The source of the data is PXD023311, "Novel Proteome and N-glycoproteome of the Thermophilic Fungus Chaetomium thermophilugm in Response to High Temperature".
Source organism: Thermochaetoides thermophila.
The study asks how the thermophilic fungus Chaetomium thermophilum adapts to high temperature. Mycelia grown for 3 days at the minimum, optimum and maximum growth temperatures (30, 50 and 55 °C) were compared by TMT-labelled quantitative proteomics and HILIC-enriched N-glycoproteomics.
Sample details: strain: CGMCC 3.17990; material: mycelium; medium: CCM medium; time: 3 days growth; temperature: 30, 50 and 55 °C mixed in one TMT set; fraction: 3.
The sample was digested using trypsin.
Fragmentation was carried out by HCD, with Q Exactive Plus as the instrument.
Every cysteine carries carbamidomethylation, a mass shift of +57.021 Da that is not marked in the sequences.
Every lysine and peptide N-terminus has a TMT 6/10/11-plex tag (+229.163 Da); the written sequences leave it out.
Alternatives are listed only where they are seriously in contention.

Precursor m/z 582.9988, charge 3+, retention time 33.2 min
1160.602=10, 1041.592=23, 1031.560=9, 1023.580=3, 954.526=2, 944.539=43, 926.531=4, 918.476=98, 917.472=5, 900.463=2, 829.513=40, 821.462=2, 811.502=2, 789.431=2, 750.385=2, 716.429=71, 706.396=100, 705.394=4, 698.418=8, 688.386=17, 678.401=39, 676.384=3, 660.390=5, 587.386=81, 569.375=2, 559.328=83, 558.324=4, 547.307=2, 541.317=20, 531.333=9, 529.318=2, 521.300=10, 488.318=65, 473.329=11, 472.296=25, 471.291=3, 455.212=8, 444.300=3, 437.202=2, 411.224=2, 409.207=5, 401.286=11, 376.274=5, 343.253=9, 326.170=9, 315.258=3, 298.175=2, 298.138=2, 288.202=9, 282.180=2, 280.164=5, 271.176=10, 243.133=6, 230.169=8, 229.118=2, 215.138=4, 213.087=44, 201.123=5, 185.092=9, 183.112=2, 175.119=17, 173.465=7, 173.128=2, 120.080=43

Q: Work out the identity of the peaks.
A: 175.119 (y_1), 288.202 (y_2), 401.286 (y_3), 488.318 (y_4), 587.386 (y_5), 716.429 (y_6), 829.513 (y_7), 944.539 (y_8), 1041.592 (y_9), 521.300 (y_9(2+)), 343.253 (b_1), 472.296 (b_2), 559.328 (b_3), 706.396 (b_4), 918.476 (b_6), 1031.560 (b_7), 1160.602 (b_8), 271.176 (y_2-NH3), 471.291 (y_4-NH3), 569.375 (y_5-H2O), 698.418 (y_6-H2O), 811.502 (y_7-H2O), 926.531 (y_8-H2O), 1023.580 (y_9-H2O), 541.317 (b_3-H2O), 688.386 (b_4-H2O), 900.463 (b_6-H2O), 315.258 (a_1), 444.300 (a_2), 531.333 (a_3), 678.401 (a_4), 173.128 (int SI-CO), 183.112 (int SI-H2O), 185.092 (int PD-CO), 201.123 (int SI), 213.087 (int PD), 215.138 (int LE-CO), 229.118 (int DL), 243.133 (int LE), 326.170 (int PDL), 455.212 (int PDLE), 120.080 (imm. F), 230.169 (tag ion)

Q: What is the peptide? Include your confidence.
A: LESFPDLEVSIIR, almost certain

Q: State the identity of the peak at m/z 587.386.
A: mz=587.386; ion=y_5; description=the last 5 residues (VSIIR), charge 1+

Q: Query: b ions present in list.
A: b1, b2, b3, b4, b6, b7 and b8.

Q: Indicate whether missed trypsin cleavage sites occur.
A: Zero.